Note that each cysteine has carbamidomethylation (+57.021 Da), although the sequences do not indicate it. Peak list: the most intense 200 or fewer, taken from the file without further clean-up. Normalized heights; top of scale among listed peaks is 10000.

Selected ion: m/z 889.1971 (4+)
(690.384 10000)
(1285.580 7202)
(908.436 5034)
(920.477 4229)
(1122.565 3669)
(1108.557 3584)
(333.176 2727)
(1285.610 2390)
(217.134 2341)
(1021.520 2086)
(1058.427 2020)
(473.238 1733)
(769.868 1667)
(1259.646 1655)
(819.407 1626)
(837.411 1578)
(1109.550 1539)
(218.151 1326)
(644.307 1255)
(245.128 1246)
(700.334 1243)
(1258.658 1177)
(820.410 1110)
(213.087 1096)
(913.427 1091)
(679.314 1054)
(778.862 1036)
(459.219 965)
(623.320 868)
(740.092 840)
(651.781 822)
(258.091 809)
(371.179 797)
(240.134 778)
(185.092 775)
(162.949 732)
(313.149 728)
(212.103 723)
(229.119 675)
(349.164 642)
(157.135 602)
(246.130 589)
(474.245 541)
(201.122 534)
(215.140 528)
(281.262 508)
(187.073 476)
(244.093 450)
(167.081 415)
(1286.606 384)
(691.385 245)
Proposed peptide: VKVDNHSDFQDIASVVAITQTYTTTEPFIDAK (90%)
PTMs: none
Chemical formula: C158H245N39O54
Intensity explained: 57%
Backbone bonds with an ion: 9 of 31
Order not shown by the fragments: V1-D11, I12-S14, V15-T21, T25-E26, P27-I29, A31-K32
Fragment annotation: 690.384 y6; 1285.580 b11; 920.477 y8; 1122.565 y10; 333.176 y3; 1285.610 y11; 217.134 int PF-CO; 1021.520 y9; 473.238 int PFID; 769.868 b14-H2O++; 819.407 b15-H2O++; 218.151 y2; 245.128 int PF; 778.862 b14++; 229.119 int DI; 474.245 int PFID iso1; 201.122 y2-NH3; 215.140 int IT; 187.073 int DA; 244.093 int QD; 1286.606 y11 iso1; 691.385 y6 iso1

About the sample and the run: Sample details: organism: Carassius carassius. The proteins underwent trypsin digestion. Measurements were performed with Q Exactive as the instrument.